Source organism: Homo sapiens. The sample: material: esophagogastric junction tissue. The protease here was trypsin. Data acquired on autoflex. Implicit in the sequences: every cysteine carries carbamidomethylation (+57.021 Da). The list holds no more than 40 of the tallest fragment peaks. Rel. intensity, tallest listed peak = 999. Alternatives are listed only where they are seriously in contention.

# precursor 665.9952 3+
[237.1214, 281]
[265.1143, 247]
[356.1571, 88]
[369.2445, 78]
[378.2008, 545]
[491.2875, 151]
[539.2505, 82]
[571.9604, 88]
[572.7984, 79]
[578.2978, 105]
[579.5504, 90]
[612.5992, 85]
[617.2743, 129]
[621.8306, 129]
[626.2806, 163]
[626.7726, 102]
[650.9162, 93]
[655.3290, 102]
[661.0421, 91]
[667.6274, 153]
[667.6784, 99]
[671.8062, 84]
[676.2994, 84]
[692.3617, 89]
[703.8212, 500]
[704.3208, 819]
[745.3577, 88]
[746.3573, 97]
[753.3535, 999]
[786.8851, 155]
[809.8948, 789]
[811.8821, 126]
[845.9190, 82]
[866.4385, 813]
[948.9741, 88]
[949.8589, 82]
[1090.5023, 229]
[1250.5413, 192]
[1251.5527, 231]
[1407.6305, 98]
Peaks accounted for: 1090.50 = y9; 1250.54 = y10 +C; 703.82 = y12²⁺ +GV; 753.35 = y13²⁺ +V; 809.89 = y14²⁺ +I; 866.44 = y15²⁺ +L; 265.11 = b2 +TY; 378.20 = b3 +L; 491.29 = b4 +I; 237.12 = a2; 704.32 = y12²⁺+i; 1251.55 = y10+i
Proposed peptide: TYLIVGVCSDELTHNFK
Chance of being right: 0.90
Modified residues: only the fixed ones
Precursor mass error: -6.7 ppm
Bond coverage: 6 of 16
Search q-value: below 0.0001
Order taken from the database: T1-Y2, G6-V7, S9-K17